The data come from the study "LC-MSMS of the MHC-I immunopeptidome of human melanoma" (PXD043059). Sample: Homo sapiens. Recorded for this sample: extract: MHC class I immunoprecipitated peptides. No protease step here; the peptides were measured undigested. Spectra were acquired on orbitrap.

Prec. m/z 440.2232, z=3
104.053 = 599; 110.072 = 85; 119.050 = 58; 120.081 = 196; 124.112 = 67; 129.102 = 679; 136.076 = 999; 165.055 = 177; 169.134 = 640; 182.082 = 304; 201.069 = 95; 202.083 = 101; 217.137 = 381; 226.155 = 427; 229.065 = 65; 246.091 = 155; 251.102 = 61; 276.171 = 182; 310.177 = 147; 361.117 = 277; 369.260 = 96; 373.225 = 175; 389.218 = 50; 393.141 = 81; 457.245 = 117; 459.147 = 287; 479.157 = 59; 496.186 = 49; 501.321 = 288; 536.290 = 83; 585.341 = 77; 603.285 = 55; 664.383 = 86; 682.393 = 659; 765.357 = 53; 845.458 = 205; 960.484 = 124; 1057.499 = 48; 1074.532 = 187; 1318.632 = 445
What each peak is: 182.082: y1, 310.177: y2, 457.245: y3, 585.341: y4, 682.393: y5, 845.458: y6, 960.484: y7, 1074.532: y8, 603.285: y9++, 1057.499: y8-NH3, 217.137: a2, 226.155: internal-PK, 246.091: internal-MN, 276.171: internal-KF, 361.117: internal-MND, 373.225: internal-PKF, 389.218: internal-YPK, 393.141: internal-NDY, 501.321: internal-PKFK, 536.290: internal-YPKF, 104.053: M immonium, 120.081: F immonium, 136.076: Y immonium
ID: LMNDYPKFKY, probability 50%; or IMNDYPKFKY, probability 50%
I/L variants: identical fragment masses.